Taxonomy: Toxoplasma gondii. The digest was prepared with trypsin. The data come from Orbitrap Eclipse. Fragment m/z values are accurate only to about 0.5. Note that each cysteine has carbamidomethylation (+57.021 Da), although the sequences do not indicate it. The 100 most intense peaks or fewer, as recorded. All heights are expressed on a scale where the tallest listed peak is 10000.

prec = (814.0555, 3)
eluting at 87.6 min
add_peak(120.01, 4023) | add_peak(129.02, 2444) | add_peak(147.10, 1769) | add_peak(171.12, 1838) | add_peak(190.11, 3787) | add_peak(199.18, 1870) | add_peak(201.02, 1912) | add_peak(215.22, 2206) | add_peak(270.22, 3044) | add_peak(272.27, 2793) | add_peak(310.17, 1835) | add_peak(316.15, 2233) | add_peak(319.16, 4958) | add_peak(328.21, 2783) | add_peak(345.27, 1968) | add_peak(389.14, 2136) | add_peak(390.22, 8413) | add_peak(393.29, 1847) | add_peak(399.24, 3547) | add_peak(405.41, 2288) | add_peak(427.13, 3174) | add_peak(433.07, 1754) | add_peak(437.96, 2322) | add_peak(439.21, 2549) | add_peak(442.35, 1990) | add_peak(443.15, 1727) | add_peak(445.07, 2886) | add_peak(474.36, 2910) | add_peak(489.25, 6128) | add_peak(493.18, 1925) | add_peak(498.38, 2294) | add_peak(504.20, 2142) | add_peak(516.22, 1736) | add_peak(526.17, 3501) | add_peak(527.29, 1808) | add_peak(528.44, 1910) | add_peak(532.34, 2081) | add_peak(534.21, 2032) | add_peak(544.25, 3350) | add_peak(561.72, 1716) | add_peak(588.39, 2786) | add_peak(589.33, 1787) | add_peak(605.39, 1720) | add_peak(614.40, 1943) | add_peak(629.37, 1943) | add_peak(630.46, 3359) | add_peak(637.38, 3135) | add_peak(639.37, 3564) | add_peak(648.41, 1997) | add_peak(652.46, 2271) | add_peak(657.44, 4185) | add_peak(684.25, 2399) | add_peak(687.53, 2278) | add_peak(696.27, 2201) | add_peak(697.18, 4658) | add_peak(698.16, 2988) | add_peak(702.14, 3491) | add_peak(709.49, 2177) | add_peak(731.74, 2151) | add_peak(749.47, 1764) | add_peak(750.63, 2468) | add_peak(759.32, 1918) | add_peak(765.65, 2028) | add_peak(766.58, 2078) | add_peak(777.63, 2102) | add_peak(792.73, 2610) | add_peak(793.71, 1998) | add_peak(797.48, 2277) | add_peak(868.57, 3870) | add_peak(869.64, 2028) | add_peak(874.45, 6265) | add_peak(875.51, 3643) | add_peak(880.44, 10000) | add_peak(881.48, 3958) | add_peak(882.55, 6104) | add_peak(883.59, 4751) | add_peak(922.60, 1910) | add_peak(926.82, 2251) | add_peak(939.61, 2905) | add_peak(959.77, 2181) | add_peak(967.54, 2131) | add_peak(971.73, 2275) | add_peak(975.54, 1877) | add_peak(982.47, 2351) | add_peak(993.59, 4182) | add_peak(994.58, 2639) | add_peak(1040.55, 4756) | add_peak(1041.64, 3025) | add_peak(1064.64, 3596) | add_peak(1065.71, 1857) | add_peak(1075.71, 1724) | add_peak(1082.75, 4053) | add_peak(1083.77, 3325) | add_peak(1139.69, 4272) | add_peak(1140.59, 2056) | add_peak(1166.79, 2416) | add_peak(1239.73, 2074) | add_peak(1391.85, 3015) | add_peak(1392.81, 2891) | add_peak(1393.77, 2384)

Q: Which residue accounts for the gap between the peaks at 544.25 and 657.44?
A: Observed difference: 113.19. Matching residue: leucine or isoleucine (L/I). Residue mass: 113.08.

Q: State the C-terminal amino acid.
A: It is arginine (R).

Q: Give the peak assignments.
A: y7 (880.44) | b6 (657.44) | y8 (993.59) | imm. F (120.01) | y7 isotope (881.48) | y9 (1064.64) | b5 (544.25) | y5 (637.38) | y12 (1391.85) | y4 (474.36) | y12 isotope (1392.81) | y8 isotope (994.58) | y6 or y14-H2O++ (766.58) | y3 (345.27) | a6 (629.37) | y9 isotope (1065.71)

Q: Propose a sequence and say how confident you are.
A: EAEDVLSFSAPTEAINEYEVAR, 99%

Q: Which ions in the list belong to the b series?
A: b5 and b6.

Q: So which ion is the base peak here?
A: m/z 880.44: y7, the last 7 residues (NEYEVAR), charge 1+.

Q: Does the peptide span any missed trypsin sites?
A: No missed cleavages.

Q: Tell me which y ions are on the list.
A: y3, y4, y5, y7, y8, y9 and y12.